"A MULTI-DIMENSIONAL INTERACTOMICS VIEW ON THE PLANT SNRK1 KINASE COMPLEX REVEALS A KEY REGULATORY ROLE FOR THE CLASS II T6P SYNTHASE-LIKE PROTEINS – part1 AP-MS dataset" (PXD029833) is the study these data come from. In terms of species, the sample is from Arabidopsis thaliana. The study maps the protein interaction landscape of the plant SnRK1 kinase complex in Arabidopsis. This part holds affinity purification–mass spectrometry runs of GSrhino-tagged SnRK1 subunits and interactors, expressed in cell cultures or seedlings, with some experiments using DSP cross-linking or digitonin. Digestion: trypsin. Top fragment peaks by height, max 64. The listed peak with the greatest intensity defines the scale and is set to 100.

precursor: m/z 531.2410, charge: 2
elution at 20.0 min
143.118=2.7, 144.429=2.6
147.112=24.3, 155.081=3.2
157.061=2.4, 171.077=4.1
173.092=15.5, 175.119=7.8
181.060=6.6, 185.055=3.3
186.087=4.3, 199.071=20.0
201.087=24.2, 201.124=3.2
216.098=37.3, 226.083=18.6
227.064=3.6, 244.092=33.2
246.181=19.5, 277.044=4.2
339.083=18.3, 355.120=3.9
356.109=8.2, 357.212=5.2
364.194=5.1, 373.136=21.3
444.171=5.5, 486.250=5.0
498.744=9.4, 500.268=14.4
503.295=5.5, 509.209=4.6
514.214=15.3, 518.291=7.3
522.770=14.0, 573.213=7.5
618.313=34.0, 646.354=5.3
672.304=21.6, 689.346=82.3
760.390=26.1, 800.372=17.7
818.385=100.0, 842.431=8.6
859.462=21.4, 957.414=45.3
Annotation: y1 = 147.11 | y2 = 246.18 | y5 = 618.31 | y6 = 689.35 | y7 = 818.39 | b2 = 244.09 | b3 = 373.14 | b4 = 444.17 | y3-H2O = 357.21 | y4-H2O = 486.25 | y7-H2O = 800.37 | b2-H2O = 226.08 | b2-NH3 = 227.06 | b3-H2O = 355.12 | b3-NH3 = 356.11 | a2 = 216.10 | EA-CO internal = 173.09 | AN internal = 186.09 | EA internal = 201.09
Candidates, best first:
  NEEANEEVK (secure, 98%)
Chemical formula: C42H68N12O20
Calculated monoisotopic mass: 1060.4673 Da
Precursor mass error: +0.2 ppm
Matched intensity: 62%
Bond coverage: 5 of 8
Measured neutral mass: 1060.467 Da